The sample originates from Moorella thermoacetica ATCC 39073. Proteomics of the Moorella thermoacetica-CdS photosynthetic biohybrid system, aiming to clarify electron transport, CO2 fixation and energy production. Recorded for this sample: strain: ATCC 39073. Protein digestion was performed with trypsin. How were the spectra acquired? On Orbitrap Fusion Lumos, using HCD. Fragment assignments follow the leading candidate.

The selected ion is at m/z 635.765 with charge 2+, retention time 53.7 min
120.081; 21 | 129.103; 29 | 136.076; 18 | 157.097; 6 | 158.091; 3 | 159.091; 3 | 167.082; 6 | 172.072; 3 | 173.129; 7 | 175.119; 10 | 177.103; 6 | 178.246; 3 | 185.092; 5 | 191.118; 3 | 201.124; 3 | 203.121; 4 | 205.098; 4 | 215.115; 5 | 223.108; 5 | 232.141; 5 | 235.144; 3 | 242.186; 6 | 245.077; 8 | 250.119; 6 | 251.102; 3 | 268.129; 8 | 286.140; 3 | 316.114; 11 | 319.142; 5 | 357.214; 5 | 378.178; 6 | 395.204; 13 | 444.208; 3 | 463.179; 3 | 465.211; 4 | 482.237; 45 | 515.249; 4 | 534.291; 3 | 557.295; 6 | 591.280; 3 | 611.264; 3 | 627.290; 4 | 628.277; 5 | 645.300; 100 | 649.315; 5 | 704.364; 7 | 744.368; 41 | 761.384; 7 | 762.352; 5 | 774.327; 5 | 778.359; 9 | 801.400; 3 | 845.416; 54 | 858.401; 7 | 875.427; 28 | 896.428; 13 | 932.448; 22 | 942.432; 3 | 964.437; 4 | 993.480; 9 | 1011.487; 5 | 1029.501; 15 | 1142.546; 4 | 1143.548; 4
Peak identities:
611.264,y5
774.327,y6
129.103,y1-H2O
136.076,Imm-Y
Peptide call: [Gln->pyro-Glu]-QDGNVYDADYK (prob. 0.60)
Observed mass: 1269.515 Da